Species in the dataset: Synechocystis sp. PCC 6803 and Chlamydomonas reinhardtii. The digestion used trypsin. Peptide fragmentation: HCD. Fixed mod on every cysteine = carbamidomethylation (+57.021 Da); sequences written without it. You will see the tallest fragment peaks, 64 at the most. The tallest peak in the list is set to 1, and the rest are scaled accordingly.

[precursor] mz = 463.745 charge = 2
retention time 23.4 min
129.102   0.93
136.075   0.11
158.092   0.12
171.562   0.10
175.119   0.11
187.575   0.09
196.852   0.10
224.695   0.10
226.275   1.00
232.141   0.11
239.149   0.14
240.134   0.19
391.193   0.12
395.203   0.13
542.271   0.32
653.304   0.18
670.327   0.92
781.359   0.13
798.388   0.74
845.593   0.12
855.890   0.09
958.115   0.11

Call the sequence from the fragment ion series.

The precursor's neutral mass is 925.475 Da, given m/z 463.745 and charge 2+.

y series (read from the C-terminus; start 19.018, water plus a proton):
y1 175.119: +156.101 = R
y2 232.141: +57.022 = G
y3 395.203: +163.062 = Y
y4 542.271: +147.068 = F
y5 670.327: +128.056 = Q
y6 798.388: +128.061 = Q
Between the last y ion and the whole peptide (MH+): 128.09 = K

Calculated mass 925.477 Da; matched peptide KQQFYGR.

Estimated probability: 99%
Assignments: 175.119 -> y1, 232.141 -> y2, 395.203 -> y3, 542.271 -> y4, 670.327 -> y5, 798.388 -> y6, 158.092 -> y1-NH3, 653.304 -> y5-NH3, 781.359 -> y6-NH3, 239.149 -> b2-H2O, 240.134 -> b2-NH3, 136.075 -> immonium Y